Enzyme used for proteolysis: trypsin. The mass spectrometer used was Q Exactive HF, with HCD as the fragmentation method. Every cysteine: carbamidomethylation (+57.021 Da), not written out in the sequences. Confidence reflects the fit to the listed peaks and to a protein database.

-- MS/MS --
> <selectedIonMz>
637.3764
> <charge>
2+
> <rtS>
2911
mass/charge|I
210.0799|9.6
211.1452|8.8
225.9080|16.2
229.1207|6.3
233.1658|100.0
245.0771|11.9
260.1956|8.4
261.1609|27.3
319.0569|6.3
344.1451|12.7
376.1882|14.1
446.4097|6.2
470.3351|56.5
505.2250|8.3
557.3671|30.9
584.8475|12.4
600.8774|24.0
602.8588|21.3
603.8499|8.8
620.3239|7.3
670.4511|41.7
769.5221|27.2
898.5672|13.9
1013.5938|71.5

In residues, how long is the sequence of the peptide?
11 amino acid residues.

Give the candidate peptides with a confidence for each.
FLDEVLSPLLK [0.99]

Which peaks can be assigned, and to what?
211.1452 is PL internal, 229.1207 is LD internal, 233.1658 is a2, 245.0771 is DE internal, 260.1956 is y2, 261.1609 is b2, 344.1451 is DEV internal, 376.1882 is b3, 470.3351 is y4, 505.2250 is b4, 557.3671 is y5, 670.4511 is y6, 769.5221 is y7, 898.5672 is y8, 1013.5938 is y9

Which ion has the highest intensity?
m/z 233.1658, ion a2, the first 2 residues (FL), charge 1+, minus CO.

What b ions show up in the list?
b2, b3 and b4.

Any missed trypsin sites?
None.